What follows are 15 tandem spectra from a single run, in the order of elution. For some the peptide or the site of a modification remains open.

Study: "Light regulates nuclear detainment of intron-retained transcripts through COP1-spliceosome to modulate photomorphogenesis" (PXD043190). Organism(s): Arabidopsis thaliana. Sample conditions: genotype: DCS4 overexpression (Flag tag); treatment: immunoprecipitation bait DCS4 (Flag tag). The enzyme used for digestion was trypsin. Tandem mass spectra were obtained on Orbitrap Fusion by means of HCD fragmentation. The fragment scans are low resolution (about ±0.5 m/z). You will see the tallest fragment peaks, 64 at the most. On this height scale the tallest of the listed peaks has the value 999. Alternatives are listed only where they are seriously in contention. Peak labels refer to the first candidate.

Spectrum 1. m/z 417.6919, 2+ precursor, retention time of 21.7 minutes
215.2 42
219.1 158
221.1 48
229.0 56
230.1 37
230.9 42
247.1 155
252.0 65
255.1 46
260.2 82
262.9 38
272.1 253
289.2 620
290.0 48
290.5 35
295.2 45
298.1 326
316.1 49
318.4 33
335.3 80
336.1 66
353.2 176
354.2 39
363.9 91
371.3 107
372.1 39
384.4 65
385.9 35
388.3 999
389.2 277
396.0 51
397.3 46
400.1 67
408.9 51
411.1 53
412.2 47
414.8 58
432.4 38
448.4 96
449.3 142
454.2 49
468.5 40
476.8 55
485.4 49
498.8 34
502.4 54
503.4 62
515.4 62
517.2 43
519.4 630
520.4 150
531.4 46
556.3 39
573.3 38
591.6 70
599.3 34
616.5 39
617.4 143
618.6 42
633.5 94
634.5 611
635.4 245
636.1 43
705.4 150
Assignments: y2 289.2 | y3 388.3 | y4 519.4 | y4^2 260.2 | y5 634.5 | y6 705.4 | y6^2 353.2 | b3 316.1 | y2-NH3 272.1 | y3-NH3 371.3 | b3-H2O 298.1 | y3 iso1 389.2 | y4 iso1 520.4 | y5 iso1 635.4
Candidate: EADMVNR (0.85)
Molecular formula: C32H55N11O13S; Neutral mass: 833.369 Da

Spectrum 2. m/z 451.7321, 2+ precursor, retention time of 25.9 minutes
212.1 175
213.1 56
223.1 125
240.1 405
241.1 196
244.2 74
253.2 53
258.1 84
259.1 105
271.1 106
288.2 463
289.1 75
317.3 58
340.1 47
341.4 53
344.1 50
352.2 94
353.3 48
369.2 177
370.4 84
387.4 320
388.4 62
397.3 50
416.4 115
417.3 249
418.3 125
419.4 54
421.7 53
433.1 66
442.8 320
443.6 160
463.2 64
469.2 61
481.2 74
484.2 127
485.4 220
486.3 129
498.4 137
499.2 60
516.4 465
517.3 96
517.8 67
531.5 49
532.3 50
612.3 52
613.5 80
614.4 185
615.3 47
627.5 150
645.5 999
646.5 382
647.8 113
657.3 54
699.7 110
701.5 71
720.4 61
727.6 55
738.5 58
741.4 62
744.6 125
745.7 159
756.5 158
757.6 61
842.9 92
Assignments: y2 288.2 | y4 516.4 | y4^2 259.1 | y5 645.5 | b2 258.1 | y5-H2O 627.5 | y6-NH3 756.5 | b2-H2O 240.1 | b3-H2O 369.2 | y3 or b3 387.4 | b4-H2O or y4-H2O 498.4 | precursor-H2O^2 442.8 | y4 iso1 517.3 | y5 iso1 646.5 | y6-NH3 iso1 757.6
Candidate: EQEEVLR (0.45)
Neutral mass: 901.450 Da

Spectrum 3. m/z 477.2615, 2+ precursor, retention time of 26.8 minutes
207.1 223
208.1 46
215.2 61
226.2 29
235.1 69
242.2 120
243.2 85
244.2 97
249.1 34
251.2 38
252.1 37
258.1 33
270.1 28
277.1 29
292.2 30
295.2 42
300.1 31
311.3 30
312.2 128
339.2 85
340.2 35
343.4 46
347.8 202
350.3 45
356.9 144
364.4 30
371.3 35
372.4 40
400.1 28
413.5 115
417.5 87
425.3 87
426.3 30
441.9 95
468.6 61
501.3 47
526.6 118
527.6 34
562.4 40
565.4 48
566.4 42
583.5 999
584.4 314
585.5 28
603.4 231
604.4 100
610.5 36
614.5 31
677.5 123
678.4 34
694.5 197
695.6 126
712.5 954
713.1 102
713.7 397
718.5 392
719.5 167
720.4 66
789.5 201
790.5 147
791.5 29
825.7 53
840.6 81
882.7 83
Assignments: y2 312.2 | y3 425.3 | y4 526.6 | y5 583.5 | y6 712.5 | y6^2 356.9 | y7^2 413.5 | y8 882.7 | y8^2 441.9 | b3 242.2 | b4 371.3 | y2-NH3 295.2 | y5-H2O 565.4 | y6-H2O 694.5 | a7 614.5 | y3 iso1 426.3 | y4 iso1 527.6 | y5 iso1 584.4
Candidate: AGIEGTLHR (0.98)
Molecular formula: C40H68N14O13; Neutral mass: 952.508 Da

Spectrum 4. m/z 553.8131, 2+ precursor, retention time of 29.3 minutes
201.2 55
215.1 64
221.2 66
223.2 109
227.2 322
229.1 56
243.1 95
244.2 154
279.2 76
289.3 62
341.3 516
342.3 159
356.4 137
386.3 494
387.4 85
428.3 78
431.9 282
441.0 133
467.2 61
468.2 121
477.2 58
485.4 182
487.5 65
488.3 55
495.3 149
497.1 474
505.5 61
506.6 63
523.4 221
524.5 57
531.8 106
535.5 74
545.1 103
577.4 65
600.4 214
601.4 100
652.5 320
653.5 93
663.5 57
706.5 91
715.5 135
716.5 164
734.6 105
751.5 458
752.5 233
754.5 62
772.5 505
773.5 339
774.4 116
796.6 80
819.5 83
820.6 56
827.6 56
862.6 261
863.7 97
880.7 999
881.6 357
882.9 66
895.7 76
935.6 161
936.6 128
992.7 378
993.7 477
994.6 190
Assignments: no assignments
Candidate: none found
Neutral mass: 1105.612 Da

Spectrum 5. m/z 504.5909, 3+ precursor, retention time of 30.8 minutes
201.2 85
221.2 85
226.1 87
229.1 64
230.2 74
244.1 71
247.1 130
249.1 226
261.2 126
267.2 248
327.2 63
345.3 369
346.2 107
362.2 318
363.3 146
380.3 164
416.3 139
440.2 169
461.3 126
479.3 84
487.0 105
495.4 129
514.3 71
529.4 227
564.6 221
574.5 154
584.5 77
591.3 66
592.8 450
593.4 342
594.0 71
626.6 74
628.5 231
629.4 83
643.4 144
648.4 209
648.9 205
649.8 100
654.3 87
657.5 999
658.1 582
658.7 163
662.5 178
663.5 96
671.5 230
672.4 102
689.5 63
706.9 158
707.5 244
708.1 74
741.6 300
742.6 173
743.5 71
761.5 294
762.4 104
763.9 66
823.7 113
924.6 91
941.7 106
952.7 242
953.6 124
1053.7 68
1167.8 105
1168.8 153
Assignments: y2 261.2 | y3 362.2 | y5 574.5 | y6 671.5 | y8 941.7 | y9^2 564.6 | y10^2 592.8 | y11^2 657.5 | y12^2 706.9 | b11^2 626.6 | y2-NH3 244.1 | y3-NH3 345.3 | y6-H2O^2 327.2 | y6 iso1 672.4
Candidate: VVEGWNRPPDTNK (0.99)
Molecular formula: C66H102N20O21; Neutral mass: 1510.751 Da

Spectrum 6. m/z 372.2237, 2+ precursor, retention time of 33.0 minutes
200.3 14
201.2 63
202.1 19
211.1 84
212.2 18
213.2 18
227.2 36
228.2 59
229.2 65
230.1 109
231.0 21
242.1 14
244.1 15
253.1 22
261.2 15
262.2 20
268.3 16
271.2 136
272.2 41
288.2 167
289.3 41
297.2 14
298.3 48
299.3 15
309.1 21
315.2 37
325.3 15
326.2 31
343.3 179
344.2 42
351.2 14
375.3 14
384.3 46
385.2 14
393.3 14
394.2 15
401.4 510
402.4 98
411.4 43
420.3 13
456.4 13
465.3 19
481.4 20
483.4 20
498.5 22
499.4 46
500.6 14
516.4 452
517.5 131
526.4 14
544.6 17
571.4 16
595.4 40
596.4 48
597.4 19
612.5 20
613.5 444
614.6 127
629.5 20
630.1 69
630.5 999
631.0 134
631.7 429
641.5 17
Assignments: no assignments
Candidate: not identified
Neutral mass: 742.433 Da

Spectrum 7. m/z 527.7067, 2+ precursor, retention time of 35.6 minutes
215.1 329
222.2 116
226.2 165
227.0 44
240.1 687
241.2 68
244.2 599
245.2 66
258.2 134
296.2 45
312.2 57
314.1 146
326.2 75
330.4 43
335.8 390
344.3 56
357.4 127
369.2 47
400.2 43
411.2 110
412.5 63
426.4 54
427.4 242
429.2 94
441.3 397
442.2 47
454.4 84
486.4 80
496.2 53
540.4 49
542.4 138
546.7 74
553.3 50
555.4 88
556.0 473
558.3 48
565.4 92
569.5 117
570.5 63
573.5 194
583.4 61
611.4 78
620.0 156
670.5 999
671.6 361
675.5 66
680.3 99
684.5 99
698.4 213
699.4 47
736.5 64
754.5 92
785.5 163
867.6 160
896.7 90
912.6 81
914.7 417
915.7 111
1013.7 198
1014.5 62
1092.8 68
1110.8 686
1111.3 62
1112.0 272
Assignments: no assignments
Candidate: unassigned
Neutral mass: 1053.399 Da

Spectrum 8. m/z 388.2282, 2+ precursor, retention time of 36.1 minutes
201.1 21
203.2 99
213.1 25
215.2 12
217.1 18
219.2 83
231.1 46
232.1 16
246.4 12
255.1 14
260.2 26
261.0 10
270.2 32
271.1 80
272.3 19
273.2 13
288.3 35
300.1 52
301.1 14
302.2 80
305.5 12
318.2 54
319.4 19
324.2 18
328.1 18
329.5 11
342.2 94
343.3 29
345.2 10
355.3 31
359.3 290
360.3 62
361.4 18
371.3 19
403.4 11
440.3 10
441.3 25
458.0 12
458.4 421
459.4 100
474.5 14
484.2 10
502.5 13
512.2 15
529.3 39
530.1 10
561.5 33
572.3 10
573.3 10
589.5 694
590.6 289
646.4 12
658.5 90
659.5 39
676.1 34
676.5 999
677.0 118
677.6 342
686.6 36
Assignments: y2 288.3 | y3 359.3 | y4 458.4 | y5 589.5 | y6 676.5 | b3 318.2 | y2-H2O 270.2 | y2-NH3 271.1 | y3-NH3 342.2 | y4-NH3 441.3 | y6-H2O 658.5 | b3-H2O 300.1 | y3 iso1 360.3 | y4 iso1 459.4 | y5 iso1 590.6 | y6-H2O iso1 659.5
Candidate: VSMVAIR (0.90)
Molecular formula: C33H62N10O9S; Neutral mass: 774.442 Da

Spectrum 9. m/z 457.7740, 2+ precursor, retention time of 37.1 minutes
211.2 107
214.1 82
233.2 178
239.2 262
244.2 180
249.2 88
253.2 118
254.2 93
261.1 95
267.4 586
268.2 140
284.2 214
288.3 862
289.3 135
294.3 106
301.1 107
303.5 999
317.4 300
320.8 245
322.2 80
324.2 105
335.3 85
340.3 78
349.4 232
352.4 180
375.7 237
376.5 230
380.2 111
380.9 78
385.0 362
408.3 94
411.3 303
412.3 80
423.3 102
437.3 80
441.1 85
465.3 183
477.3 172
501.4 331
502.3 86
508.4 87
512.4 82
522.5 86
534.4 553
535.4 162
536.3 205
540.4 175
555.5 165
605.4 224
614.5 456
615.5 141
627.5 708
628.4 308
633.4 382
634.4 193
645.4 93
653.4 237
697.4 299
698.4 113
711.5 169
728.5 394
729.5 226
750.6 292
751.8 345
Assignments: no assignments
Candidate: no reliable match
Neutral mass: 913.533 Da

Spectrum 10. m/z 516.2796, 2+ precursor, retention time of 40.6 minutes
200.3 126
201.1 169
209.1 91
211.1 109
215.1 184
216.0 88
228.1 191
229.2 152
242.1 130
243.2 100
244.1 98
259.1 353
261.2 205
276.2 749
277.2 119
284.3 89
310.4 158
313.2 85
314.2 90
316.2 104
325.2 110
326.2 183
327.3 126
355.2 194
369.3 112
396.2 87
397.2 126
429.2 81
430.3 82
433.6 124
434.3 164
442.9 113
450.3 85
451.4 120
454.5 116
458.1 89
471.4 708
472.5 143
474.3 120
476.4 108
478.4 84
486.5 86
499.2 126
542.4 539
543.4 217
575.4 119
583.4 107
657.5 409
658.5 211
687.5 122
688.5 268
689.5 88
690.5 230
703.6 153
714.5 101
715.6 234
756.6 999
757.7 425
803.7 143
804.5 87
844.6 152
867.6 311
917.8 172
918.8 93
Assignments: y2 261.2 | y4 471.4 | y5 542.4 | y6 657.5 | y7 756.6 | y8^2 442.9 | b2 276.2 | b8-H2O or y8-NH3 867.6 | y4 iso1 472.5 | y5 iso1 543.4 | y7 iso1 757.7
Candidate: FQVDAPLNK (0.99)
Molecular formula: C47H74N12O14; Neutral mass: 1030.545 Da

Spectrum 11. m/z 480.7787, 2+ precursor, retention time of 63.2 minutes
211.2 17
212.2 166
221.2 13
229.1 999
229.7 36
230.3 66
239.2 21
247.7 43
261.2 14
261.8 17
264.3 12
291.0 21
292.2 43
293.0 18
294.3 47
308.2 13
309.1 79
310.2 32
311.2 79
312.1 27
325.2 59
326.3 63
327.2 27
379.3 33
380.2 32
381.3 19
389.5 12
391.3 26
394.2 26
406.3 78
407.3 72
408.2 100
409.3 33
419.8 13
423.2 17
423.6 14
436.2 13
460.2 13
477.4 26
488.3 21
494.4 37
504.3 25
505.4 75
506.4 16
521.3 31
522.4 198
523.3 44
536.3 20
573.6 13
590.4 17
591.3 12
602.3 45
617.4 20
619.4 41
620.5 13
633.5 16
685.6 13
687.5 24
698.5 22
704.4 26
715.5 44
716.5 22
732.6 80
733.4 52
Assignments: y4 522.4 | y6 732.6 | b2 229.1 | b3 326.3 | y3-NH3 406.3 | y4-H2O 504.3 | y4-NH3 505.4 | y5-H2O 617.4 | y6-NH3 715.5 | b2-NH3 212.2 | y4-NH3 iso1 506.4 | y4 iso1 523.3 | y6-NH3 iso1 716.5
Candidate: DLPIVFTR (0.60)
Neutral mass: 959.543 Da

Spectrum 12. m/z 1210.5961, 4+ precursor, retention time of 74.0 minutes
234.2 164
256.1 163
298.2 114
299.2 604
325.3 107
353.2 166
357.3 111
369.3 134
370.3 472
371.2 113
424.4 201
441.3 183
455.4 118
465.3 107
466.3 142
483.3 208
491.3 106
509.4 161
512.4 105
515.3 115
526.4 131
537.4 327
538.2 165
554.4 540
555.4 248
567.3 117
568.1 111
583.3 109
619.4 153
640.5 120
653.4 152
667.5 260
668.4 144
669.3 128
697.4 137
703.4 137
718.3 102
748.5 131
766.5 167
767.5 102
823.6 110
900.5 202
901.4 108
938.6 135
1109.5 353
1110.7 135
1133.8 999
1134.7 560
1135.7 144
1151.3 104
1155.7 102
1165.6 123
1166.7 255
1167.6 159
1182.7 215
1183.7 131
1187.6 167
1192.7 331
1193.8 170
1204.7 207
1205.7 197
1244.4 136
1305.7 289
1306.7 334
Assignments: no assignments
Candidate: unidentified
Neutral mass: 4838.355 Da

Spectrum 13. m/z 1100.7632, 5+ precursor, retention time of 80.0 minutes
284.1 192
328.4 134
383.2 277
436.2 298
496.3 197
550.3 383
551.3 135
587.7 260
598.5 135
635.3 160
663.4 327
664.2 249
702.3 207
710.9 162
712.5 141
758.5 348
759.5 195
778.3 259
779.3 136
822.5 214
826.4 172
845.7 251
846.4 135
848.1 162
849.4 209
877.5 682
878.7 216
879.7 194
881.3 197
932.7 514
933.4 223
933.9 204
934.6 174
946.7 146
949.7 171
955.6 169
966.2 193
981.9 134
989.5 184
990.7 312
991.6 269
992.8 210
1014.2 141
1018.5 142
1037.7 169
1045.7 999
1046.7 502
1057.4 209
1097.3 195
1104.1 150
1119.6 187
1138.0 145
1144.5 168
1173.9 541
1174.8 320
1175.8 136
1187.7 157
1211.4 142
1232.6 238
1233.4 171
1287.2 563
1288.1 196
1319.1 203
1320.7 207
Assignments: no assignments
Candidate: unassigned
Neutral mass: 5498.780 Da

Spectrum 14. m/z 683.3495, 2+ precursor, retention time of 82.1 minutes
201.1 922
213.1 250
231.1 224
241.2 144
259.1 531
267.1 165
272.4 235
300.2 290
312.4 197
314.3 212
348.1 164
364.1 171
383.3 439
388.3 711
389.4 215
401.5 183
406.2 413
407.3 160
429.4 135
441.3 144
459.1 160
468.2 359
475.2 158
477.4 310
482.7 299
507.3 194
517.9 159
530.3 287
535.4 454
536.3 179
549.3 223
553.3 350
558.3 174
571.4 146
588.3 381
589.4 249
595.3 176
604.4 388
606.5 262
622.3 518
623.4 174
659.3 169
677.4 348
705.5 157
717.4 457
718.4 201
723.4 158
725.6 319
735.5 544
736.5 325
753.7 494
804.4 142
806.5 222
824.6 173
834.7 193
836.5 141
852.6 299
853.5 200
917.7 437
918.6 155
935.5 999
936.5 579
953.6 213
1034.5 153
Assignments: no assignments
Candidate: unidentified
Neutral mass: 1364.684 Da

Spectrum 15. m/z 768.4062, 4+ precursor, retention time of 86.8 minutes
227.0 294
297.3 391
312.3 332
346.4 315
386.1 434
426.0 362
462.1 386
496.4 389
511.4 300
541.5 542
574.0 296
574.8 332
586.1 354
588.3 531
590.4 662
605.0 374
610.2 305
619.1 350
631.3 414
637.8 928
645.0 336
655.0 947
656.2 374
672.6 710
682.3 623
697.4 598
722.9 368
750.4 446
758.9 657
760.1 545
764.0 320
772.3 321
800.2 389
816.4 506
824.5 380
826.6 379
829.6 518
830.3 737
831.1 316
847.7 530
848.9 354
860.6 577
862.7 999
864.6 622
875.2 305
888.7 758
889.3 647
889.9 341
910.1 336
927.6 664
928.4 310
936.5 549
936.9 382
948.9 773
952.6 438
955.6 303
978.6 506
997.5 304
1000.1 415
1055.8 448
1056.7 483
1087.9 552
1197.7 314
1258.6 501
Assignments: no assignments
Candidate: no confident match
Neutral mass: 3069.596 Da